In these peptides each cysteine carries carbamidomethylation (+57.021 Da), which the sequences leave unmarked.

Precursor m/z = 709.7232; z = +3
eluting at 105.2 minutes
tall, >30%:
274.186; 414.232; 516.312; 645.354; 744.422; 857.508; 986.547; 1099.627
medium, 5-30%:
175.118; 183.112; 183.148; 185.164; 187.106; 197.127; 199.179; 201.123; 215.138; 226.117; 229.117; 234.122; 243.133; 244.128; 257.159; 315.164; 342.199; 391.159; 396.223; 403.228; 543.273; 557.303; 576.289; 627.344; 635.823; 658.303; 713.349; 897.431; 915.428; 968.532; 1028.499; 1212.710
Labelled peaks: nothing assigned
Putative IDs: unidentified
Measured neutral mass: 2126.148 Da

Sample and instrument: Sample species: Nitrospira marina Nb-295. The protein sample was treated with trypsin for digestion. Data acquired on Q Exactive.